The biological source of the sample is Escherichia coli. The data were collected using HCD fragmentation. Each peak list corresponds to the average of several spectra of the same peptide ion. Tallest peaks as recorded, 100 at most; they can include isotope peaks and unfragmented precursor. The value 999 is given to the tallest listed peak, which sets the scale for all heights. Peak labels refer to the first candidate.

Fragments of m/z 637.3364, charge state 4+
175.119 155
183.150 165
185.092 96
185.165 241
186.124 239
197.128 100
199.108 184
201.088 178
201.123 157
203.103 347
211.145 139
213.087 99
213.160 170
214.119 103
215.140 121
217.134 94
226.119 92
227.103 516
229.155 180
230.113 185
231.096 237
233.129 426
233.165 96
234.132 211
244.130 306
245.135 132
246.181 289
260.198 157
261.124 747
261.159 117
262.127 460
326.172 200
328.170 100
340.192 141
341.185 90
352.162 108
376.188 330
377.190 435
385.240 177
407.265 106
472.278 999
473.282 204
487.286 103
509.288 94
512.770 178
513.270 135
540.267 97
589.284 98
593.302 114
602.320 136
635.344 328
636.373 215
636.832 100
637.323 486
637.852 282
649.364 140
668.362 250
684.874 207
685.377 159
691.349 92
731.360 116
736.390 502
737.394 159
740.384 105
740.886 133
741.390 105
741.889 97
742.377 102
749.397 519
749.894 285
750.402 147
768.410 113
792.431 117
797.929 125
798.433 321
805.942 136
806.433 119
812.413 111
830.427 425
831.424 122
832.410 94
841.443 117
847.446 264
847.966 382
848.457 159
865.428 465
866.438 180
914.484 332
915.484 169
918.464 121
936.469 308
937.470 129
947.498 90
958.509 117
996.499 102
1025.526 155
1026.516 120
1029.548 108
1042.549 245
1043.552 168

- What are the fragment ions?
  229.155: y2-NH3
246.181: y2
326.172: PEV internal
340.192: PEI internal
472.278: y4
473.282: y4 isotope
487.286: b5
540.267: PEIAE internal
602.320: b6
635.344: y5
649.364: b12²⁺
684.874: b13²⁺
685.377: b13²⁺ isotope
731.360: b7
736.390: y6
737.394: y6 isotope
740.384: b14-H2O²⁺
740.886: b14-NH3²⁺
741.390: b14-NH3²⁺ isotope
741.889: b14-NH3²⁺ 2nd isotope
749.397: b14²⁺
749.894: b14²⁺ isotope
750.402: b14²⁺ 2nd isotope
805.942: b15²⁺
806.433: b15²⁺ isotope
812.413: b8-H2O
830.427: b8
831.424: b8 isotope
841.443: b16²⁺
865.428: y7
866.438: y7 isotope
918.464: y8-H2O
936.469: y8
937.470: y8 isotope
947.498: b18-H2O²⁺
958.509: b9

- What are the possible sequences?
  SGKTLDEVKPEIAELAETYPEVK (near certain)

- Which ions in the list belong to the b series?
  b5, b6, b7, b8, b9, b12, b13, b14, b15 and b16.

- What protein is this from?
  Acyl-[acyl-carrier-protein]--UDP-N-acetylglucosamine O-acyltransferase (lpxA, P0A722), residues 225 to 247.